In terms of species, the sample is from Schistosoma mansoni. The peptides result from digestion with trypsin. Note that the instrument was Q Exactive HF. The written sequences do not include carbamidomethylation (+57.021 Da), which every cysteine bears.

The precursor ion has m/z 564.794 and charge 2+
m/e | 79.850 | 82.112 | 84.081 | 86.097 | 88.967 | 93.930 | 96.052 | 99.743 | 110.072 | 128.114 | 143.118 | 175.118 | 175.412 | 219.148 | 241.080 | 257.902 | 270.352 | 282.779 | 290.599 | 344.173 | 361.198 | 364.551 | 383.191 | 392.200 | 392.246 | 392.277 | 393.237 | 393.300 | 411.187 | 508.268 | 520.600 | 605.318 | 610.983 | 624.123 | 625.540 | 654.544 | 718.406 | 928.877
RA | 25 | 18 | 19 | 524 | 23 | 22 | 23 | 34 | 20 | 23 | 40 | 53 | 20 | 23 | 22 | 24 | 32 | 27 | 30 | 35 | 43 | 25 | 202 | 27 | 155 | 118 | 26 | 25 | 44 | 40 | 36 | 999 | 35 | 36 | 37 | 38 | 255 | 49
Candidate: [Gln->pyro-Glu]-QEGLLPFWR 60%; alternatively [Gln->pyro-Glu]-QEGILPFWR 35%
Precursor neutral mass: 1127.573 Da
Explained peaks for the first candidate: 86.10 -> imm L/I; 175.12 -> y_1; 241.08 -> b_2; 344.17 -> y_2-NH3; 361.20 -> y_2; 383.19 -> a_4; 411.19 -> b_4; 508.27 -> y_3; 605.32 -> y_4; 718.41 -> y_5